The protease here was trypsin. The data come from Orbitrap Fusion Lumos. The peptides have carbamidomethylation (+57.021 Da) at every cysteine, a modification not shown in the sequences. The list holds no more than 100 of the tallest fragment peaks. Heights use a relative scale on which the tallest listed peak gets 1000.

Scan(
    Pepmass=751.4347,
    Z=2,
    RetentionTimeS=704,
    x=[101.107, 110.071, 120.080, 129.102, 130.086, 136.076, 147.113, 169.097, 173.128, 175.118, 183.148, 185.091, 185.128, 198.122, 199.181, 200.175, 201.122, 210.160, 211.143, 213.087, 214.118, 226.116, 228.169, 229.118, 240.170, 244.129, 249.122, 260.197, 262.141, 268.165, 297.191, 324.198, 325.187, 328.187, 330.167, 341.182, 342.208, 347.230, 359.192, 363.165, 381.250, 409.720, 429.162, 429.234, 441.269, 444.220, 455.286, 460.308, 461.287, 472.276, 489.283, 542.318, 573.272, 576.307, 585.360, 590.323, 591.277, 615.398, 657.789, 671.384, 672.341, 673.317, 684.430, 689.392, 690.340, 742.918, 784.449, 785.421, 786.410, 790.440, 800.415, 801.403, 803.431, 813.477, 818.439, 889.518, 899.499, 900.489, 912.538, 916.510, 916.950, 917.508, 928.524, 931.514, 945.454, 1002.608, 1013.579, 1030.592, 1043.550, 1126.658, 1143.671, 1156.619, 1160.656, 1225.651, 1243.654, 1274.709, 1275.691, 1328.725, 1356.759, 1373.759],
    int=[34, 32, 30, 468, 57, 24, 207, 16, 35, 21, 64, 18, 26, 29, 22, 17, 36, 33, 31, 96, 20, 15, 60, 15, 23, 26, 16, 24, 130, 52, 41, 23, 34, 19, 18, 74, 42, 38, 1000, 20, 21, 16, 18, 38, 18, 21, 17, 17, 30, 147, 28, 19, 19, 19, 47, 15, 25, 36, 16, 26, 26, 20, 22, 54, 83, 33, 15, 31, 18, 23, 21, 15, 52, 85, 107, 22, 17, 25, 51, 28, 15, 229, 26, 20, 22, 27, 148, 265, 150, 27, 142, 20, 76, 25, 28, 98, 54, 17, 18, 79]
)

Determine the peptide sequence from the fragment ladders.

The uncharged mass of the precursor at m/z 751.4347 (2+) is 1500.855 Da.

Series: y; read from: C-terminus; start: water plus a proton (19.018):
y1 147.113: +128.095 = K
y2 262.141: +115.028 = D
y3 359.192: +97.051 = P
y4 472.276: +113.084 = L/I
y5 585.360: +113.084 = L/I
y6 684.430: +99.070 = V
y7 813.477: +129.047 = E
y8 912.538: +99.061 = V
y9 1013.579: +101.041 = T
y10 1160.656: +147.077 = F
y11 1274.709: +114.053 = N
y12 1373.759: +99.050 = V
Step from the final y ion to the whole peptide (MH+): 128.10 = K

b series read N-terminus first; origin at a proton (1.007):
b2 228.169: +227.162 = a gap consistent with K + V
b3 342.208: +114.039 = N
b4 489.283: +147.075 = F
b5 590.323: +101.040 = T
b6 689.392: +99.069 = V
b7 818.439: +129.047 = E
b8 917.508: +99.069 = V
b9 1030.592: +113.084 = L/I
b10 1143.671: +113.079 = L/I
Between the last b ion and the whole peptide (MH+ - H2O): 340.18 = a gap, left open

With a calculated mass of 1500.855 Da, KVNFTVEVLLPDK is the matched peptide. The mass differences alone cannot distinguish L from I.

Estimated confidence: very strong
Matched peaks: {"147.113": "y(1) +K", "262.141": "y(2) +D", "359.192": "y(3) +P", "472.276": "y(4) +L", "585.360": "y(5) +L", "684.430": "y(6) +V", "813.477": "y(7) +E", "912.538": "y(8) +V", "1013.579": "y(9) +T", "1160.656": "y(10) +F", "1274.709": "y(11) +N", "1373.759": "y(12) +V", "228.169": "b(2) +KV", "342.208": "b(3) +N", "489.283": "b(4) +F", "590.323": "b(5) +T", "689.392": "b(6) +V", "818.439": "b(7) +E", "409.720": "b(7)^2", "917.508": "b(8) +V", "1030.592": "b(9) +L", "1143.671": "b(10) +L", "129.102": "y(1)-H2O", "130.086": "y(1)-NH3", "244.129": "y(2)-H2O", "341.182": "y(3)-H2O", "1356.759": "y(12)-NH3", "210.160": "b(2)-H2O", "211.143": "b(2)-NH3", "324.198": "b(3)-H2O", "325.187": "b(3)-NH3", "671.384": "b(6)-H2O", "800.415": "b(7)-H2O", "801.403": "b(7)-NH3", "899.499": "b(8)-H2O", "900.489": "b(8)-NH3", "1126.658": "b(10)-NH3", "101.107": "a(1)", "200.175": "a(2)", "461.287": "a(4)", "790.440": "a(7)", "889.518": "a(8)", "742.918": "precursor-NH3^2", "173.128": "TV-CO internal", "185.091": "PD-CO internal", "201.122": "TV internal", "213.087": "PD internal", "214.118": "VN internal", "229.118": "VE internal", "249.122": "FT internal", "328.187": "VEV internal", "330.167": "TVE internal", "363.165": "NFT internal", "429.234": "TVEV internal", "441.269": "VEVL internal", "455.286": "EVLL internal", "120.080": "immonium F"}